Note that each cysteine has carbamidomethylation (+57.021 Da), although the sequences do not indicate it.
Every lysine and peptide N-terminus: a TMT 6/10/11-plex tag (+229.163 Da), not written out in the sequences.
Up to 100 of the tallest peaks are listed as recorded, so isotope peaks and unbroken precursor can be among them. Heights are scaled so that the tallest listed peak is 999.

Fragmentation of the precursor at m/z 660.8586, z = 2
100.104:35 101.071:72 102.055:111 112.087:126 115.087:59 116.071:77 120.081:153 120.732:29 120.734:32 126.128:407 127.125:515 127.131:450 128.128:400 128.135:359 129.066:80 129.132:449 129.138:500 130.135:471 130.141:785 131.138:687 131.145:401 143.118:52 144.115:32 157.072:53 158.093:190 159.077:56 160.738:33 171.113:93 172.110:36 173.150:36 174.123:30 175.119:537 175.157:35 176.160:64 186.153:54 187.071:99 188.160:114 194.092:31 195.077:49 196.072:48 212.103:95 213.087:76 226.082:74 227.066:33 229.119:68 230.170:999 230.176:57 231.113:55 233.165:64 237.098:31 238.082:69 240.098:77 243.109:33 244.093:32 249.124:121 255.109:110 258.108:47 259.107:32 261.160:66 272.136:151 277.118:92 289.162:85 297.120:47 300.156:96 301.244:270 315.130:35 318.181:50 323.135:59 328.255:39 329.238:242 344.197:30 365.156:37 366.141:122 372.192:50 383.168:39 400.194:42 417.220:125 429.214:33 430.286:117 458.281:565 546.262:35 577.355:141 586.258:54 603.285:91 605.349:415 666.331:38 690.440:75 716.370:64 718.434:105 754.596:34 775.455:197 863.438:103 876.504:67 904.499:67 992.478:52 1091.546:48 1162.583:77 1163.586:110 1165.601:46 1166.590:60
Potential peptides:
1. VEFLGEQNR (very high)
PTMs: only the fixed ones | Cleavages seen: 8 of 8 | Neutral mass: 1319.703 Da
Ion assignments:
101.071 imm Q
102.055 imm E
112.087 imm R-NH3
120.081 imm F
126.128 reporter ion
127.125 reporter ion
127.131 reporter ion
128.128 reporter ion
128.135 reporter ion
129.132 reporter ion
129.138 reporter ion
130.135 reporter ion
130.141 reporter ion
131.138 reporter ion
131.145 reporter ion
143.118 int. LG-CO
158.093 y1-NH3
159.077 int. GE-CO
171.113 int. LG
175.119 y1
187.071 int. GE
230.170 whole tag
233.165 int. FL-CO
240.098 int. EQ-H2O
243.109 int. QN
249.124 int. EF-CO
258.108 int. EQ
259.107 int. EF-H2O
261.160 int. FL
272.136 y2-NH3
277.118 int. EF
289.162 y2
297.120 int. GEQ-H2O
300.156 int. LGE
301.244 a1
315.130 int. GEQ
318.181 int. FLG
329.238 b1
400.194 y3-NH3
417.220 y3
430.286 a2
458.281 b2
546.262 y4
577.355 a3
586.258 y5-NH3
603.285 y5
605.349 b3
690.440 a4
716.370 y6
718.434 b4
775.455 b5
863.438 y7
876.504 a6
904.499 b6
992.478 y8

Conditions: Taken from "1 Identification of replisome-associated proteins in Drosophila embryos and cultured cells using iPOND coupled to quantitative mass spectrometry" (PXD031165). Taxon: Drosophila melanogaster. The sample: material: whole embryos; time: 3-5 h after egg laying (post-MZT); extract: iPOND streptavidin pull-down of EdU-labelled nascent chromatin; multiplexed conditions: EdU pulse and thymidine chase replicates. Proteolysis was carried out with trypsin. Tandem mass spectra were obtained by HCD.